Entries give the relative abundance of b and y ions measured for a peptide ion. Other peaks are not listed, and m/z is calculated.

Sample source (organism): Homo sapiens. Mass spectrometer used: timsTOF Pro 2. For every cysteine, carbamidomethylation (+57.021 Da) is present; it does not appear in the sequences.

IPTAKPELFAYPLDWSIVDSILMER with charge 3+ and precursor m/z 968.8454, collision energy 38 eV
304.162	88	y2
511.324	56	b5
534.808	33	b10(2+)
538.294	33	y9(2+)
748.402	58	y6
778.922	63	b14(2+)
837.432	23	y14(2+)
871.961	77	b15(2+)
918.964	49	y15(2+)
962.498	93	y8
1068.609	79	b10
1075.582	100	y9
1162.614	88	y10
1231.672	23	b11
1348.693	26	y11

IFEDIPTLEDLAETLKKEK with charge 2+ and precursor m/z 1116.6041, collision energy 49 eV
404.250	100	y3
505.229	85	b4
532.345	18	y4
618.313	53	b5
746.477	40	y6
875.520	39	y7
1059.641	16	y9
1614.895	16	y14

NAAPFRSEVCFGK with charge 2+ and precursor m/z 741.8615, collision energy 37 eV
204.134	14	y2
257.124	15	b3
351.203	100	y3
354.177	48	b4
511.233	69	y4
657.347	14	b6
826.376	30	y7
873.421	28	b8
972.490	87	b9
982.477	31	y8
1129.546	14	y9
1132.520	14	b10
1226.599	72	y10
1279.589	14	b11
1297.636	58	y11
1336.610	39	b12

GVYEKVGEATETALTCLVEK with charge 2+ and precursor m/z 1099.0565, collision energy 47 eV
276.155	62	y2
375.224	62	y3
488.308	66	y4
676.366	100	b6
749.386	22	y6
1034.515	19	b10